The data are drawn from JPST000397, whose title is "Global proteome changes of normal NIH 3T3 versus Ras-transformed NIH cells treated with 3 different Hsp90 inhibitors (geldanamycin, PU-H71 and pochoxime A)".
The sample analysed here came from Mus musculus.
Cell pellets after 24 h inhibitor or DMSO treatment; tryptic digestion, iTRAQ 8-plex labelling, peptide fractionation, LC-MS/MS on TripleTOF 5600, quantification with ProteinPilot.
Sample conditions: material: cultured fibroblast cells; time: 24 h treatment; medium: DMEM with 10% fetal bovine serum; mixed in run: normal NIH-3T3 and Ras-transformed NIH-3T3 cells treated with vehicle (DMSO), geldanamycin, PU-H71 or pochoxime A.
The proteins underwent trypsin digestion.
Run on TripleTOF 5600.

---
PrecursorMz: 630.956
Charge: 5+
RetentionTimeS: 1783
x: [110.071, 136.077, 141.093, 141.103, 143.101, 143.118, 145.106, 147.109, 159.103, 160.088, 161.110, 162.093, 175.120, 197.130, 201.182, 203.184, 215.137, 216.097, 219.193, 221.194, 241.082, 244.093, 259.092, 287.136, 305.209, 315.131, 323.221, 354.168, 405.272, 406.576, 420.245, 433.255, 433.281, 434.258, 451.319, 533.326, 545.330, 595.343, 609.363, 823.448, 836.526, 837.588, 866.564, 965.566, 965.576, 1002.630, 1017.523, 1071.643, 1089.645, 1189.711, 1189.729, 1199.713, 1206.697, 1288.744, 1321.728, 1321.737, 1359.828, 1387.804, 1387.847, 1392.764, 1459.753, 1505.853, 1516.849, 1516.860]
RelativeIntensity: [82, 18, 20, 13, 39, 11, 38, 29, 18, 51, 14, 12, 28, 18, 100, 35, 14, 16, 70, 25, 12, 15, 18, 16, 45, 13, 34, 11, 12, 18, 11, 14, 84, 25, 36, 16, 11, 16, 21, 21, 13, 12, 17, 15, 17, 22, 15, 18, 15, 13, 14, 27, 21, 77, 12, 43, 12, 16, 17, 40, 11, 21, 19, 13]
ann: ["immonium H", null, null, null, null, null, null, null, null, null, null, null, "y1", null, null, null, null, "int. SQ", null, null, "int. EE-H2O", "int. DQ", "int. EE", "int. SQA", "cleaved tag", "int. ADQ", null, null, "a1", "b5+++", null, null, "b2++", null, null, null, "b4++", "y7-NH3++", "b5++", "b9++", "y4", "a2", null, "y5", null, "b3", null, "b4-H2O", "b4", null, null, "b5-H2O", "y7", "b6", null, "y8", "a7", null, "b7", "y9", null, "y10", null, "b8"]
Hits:
1. (+304.21)-QK(+304.21)HSQAVEELADQLEQTK(+304.21)R (99%)
Modified residues: an iTRAQ 8-plex tag on the N-terminus, an iTRAQ 8-plex tag on K2 and an iTRAQ 8-plex tag on K18; Chemical formula: C114[13C]21H228N39[15N]3O43; Calculated mass: 3149.7561 Da; Matched intensity: 50%; Bond coverage: 14 of 18; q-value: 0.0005; Source protein: Myosin-9 (Myh9, Q8VDD5); Position in protein: 1192-1210; Neutral mass: 3149.744 Da; Order taken from the database: Q1-K2, Q13-L14, Q16-K18